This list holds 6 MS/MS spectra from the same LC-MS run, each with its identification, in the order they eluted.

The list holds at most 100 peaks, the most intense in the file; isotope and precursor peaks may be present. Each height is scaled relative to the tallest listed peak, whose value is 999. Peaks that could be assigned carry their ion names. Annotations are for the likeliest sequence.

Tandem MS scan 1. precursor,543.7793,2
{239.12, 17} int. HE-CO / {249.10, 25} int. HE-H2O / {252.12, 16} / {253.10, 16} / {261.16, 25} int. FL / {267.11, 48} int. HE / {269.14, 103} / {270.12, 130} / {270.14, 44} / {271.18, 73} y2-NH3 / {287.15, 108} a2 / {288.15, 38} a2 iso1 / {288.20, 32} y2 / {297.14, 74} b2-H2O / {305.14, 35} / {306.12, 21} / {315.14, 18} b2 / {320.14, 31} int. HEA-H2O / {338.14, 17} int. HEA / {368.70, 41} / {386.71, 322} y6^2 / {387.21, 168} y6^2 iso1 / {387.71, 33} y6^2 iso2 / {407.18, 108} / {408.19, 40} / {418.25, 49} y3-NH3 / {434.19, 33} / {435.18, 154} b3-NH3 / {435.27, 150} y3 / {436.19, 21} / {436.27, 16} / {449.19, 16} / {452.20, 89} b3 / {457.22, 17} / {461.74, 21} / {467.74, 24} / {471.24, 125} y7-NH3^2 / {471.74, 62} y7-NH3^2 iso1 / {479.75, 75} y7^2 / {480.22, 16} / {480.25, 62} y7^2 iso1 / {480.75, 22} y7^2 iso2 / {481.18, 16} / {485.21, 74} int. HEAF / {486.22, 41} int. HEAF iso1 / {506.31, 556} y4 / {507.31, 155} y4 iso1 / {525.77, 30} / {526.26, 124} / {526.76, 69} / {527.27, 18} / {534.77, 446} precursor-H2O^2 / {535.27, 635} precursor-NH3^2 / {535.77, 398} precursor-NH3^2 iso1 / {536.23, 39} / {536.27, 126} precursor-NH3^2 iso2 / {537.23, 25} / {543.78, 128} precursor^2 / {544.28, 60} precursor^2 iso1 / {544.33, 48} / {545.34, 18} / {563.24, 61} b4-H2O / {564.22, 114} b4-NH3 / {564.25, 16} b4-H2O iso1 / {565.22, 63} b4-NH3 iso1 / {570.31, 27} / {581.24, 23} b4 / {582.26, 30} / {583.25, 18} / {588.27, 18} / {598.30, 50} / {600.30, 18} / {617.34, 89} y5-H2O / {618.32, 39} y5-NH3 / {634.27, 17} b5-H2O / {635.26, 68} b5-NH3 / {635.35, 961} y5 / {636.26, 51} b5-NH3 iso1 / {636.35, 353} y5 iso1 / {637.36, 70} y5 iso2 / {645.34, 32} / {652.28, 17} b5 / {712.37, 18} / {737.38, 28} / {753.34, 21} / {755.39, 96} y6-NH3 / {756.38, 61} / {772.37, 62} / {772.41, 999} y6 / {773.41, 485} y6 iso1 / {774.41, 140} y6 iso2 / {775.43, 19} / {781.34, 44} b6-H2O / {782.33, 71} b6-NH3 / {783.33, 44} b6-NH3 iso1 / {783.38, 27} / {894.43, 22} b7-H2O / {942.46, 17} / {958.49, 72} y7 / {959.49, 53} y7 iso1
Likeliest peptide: QWHEAFLR
Confidence in the match: 99%
Lower-ranked matches: none
Monoisotopic mass: 1085.5407 Da | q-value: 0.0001

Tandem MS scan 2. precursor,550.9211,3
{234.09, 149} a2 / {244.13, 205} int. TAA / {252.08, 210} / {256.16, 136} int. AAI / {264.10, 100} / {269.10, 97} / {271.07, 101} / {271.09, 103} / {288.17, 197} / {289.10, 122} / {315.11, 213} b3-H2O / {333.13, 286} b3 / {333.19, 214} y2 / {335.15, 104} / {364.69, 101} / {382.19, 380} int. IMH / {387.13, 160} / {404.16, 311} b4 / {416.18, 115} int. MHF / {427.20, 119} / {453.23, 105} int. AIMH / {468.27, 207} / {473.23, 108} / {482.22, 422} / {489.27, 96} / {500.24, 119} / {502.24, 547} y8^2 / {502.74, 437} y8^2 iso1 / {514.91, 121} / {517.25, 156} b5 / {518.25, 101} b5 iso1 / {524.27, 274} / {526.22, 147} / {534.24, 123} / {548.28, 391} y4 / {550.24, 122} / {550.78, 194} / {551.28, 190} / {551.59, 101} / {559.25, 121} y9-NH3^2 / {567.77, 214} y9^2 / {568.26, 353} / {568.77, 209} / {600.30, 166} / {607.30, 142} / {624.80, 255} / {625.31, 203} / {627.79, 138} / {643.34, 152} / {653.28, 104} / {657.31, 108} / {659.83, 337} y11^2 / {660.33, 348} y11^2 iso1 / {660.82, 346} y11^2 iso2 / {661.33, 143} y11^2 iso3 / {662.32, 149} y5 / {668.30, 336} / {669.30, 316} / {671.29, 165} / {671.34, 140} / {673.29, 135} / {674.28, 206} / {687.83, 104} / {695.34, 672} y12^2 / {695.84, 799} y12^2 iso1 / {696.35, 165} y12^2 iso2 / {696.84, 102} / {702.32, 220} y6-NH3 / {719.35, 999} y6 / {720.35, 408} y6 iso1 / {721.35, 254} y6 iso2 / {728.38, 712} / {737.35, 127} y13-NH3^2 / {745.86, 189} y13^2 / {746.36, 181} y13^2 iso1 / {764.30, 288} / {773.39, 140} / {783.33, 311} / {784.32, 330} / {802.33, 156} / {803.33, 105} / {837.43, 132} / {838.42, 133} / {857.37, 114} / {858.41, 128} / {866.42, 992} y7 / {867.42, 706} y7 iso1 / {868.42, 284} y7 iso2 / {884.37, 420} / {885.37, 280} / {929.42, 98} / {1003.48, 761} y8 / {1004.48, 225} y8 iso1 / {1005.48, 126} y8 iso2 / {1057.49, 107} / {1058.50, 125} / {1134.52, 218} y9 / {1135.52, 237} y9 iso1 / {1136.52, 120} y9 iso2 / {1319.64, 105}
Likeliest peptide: C[Carbamidomethyl]TAAIMHFGNSQWK
Confidence in the match: 99%
Lower-ranked matches: none
Monoisotopic mass: 1649.7443 Da | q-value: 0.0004

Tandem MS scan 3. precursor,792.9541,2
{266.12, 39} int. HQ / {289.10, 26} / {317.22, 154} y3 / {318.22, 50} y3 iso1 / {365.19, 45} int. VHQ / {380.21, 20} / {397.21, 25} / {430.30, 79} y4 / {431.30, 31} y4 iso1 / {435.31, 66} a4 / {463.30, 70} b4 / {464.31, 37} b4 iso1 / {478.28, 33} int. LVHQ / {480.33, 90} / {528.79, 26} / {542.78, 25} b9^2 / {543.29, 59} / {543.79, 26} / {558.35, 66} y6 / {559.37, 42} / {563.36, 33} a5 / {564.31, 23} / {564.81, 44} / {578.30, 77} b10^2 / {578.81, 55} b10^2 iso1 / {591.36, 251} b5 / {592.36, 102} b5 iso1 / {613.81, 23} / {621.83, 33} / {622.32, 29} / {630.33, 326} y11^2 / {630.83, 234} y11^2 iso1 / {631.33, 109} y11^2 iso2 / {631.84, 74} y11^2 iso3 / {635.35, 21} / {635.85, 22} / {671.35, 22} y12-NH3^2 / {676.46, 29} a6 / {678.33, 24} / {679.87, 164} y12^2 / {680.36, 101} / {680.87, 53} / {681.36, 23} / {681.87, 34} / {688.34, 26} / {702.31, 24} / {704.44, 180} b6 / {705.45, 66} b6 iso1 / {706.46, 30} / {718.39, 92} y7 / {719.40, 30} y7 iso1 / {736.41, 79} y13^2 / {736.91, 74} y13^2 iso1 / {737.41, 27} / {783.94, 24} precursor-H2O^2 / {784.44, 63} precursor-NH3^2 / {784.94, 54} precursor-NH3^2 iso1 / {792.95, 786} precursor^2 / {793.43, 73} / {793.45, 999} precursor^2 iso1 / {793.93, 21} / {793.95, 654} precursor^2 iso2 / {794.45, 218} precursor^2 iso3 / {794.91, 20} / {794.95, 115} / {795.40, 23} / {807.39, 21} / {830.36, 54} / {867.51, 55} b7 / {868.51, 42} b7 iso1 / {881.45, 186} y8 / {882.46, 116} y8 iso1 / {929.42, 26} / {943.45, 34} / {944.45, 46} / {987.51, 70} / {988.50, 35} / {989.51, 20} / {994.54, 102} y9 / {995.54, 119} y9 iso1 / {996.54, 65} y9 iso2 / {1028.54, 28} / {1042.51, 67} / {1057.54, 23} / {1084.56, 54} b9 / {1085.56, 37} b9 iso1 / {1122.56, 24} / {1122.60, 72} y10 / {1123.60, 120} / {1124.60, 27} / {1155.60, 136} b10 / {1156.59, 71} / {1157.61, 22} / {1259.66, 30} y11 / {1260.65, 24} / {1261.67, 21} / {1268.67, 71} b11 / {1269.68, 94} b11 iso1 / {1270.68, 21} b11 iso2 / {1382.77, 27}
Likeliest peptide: ILVHQIYC[Carbamidomethyl]GAIIGK
Confidence in the match: 99%
Lower-ranked matches: none
Monoisotopic mass: 1583.8858 Da | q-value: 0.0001

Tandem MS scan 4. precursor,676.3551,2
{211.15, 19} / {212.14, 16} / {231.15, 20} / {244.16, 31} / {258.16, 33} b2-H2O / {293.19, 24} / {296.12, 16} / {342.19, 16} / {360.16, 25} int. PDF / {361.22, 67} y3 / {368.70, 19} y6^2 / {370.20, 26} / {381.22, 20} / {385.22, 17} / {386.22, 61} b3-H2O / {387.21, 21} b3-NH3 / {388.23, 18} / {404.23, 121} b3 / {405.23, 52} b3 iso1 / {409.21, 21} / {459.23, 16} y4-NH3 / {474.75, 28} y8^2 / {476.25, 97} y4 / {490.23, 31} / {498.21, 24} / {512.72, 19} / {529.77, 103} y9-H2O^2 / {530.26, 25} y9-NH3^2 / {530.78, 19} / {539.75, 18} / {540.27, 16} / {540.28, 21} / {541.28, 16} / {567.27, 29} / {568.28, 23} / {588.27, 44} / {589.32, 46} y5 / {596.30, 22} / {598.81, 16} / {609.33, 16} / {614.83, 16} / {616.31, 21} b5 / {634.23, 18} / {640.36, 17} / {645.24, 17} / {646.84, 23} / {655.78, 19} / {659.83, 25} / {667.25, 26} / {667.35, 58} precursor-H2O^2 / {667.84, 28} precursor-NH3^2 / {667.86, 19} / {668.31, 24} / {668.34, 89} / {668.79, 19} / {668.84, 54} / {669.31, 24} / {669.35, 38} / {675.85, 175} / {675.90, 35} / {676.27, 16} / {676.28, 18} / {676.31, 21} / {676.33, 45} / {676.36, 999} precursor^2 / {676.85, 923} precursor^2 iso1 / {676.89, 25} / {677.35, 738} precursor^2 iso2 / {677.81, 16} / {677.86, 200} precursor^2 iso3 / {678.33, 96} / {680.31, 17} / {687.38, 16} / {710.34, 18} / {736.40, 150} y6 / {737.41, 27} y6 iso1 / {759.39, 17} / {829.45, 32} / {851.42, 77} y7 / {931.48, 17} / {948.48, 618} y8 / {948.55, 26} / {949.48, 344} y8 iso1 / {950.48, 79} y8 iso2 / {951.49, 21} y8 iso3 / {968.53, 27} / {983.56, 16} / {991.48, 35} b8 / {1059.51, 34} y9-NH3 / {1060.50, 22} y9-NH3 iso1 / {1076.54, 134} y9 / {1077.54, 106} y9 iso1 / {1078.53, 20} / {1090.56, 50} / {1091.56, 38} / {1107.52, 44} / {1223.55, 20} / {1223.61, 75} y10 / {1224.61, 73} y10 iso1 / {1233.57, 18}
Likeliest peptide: KFQPDFIDSVR
Confidence in the match: 99%
Lower-ranked matches: none
Monoisotopic mass: 1350.6932 Da | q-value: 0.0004

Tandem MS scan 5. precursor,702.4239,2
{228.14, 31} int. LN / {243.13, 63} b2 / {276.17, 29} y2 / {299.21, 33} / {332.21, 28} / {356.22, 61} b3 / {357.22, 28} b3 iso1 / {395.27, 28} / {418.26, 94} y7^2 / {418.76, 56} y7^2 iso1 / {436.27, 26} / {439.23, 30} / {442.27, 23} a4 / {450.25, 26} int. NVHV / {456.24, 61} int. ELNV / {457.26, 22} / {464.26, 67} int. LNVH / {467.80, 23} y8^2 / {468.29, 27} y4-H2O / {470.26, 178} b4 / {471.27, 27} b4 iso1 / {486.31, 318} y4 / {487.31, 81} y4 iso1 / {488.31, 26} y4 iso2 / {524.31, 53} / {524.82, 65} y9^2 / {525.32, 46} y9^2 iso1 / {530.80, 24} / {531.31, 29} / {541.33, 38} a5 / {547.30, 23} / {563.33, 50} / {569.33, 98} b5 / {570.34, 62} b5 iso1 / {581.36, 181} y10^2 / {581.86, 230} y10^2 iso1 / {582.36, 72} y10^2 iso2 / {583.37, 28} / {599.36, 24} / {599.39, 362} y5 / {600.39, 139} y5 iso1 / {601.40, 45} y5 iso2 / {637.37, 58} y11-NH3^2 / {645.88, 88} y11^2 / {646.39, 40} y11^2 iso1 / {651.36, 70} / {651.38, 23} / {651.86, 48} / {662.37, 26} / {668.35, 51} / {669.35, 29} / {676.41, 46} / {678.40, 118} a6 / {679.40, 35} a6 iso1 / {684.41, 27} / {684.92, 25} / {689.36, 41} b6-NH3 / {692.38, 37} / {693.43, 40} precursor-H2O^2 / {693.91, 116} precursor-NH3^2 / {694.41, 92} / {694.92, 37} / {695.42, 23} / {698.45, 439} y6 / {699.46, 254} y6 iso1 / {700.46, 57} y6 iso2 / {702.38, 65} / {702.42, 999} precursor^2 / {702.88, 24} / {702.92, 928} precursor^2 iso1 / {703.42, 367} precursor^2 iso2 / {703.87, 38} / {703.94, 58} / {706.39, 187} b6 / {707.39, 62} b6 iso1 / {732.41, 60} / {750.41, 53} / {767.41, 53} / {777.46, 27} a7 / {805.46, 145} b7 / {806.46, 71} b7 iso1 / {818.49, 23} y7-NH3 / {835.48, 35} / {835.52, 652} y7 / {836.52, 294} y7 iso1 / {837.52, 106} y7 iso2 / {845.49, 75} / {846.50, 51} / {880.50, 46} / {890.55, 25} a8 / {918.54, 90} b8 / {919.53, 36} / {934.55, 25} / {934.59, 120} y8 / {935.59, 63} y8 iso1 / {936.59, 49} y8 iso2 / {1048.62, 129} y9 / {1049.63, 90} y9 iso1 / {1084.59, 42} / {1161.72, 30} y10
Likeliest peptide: LELNVHVLPITR
Confidence in the match: 99%
Lower-ranked matches: none
Monoisotopic mass: 1402.8296 Da | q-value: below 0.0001

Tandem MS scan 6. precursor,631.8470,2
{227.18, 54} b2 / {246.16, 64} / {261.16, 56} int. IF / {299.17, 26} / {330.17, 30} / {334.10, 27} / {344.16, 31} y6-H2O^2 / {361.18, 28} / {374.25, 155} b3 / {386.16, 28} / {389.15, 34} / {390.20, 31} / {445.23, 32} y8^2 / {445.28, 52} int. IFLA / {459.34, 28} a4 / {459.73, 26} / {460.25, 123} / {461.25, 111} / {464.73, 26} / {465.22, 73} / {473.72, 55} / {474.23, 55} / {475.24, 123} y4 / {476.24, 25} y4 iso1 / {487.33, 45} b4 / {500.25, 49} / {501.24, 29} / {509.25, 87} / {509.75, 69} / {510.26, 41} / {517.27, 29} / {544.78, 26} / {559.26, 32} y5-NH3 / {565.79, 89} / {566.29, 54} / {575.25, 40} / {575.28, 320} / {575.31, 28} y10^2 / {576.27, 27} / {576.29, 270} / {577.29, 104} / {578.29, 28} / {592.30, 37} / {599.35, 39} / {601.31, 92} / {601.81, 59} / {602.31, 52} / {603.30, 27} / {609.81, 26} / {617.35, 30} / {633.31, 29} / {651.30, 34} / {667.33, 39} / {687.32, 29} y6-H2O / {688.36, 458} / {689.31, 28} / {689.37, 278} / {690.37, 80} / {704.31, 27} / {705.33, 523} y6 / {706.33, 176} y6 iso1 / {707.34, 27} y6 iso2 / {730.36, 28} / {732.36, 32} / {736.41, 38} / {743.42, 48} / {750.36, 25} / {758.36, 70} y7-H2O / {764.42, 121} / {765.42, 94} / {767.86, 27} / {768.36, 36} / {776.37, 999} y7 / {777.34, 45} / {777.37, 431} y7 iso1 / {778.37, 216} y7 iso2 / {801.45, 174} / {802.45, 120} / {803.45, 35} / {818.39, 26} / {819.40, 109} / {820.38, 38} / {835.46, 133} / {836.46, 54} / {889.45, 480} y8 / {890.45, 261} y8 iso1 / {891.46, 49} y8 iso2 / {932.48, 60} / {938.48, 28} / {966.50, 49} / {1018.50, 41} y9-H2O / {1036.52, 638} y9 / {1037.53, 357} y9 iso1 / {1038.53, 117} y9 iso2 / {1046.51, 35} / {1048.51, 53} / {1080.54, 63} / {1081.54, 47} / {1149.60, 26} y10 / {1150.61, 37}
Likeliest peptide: LIFLAETWGGR
Confidence in the match: 99%
Lower-ranked matches: none
Monoisotopic mass: 1261.6819 Da | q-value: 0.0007

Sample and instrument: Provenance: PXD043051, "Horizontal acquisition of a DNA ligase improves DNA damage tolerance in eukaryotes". Organism: Adineta vaga. Experimental condition: material: whole animal soluble protein extract. The protease here was trypsin. The measurements were made on timsTOF Pro.